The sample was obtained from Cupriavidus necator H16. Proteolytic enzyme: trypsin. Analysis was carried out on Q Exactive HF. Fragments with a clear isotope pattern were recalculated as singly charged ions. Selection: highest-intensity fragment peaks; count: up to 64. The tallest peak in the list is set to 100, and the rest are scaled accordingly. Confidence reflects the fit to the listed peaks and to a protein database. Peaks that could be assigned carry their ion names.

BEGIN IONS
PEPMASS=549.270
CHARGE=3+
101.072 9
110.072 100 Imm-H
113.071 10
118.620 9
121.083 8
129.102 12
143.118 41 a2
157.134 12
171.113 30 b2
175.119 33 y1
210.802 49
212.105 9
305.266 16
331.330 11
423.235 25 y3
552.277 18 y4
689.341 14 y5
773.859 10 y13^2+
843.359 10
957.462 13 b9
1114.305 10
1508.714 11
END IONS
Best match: VAIDRESGEHETFR (good)
Modified residues: none
Formula: C69H108N22O25
Monoisotopic mass: 1644.7856 Da
Bond coverage: 6 of 13
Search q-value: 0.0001
Source protein: Transcription termination/antitermination protein NusA (nusA, Q0K9B8)
Protein positions: 47-60
Species: Cupriavidus necator
Order not fixed by the main ion series: I3-E9, T12-F13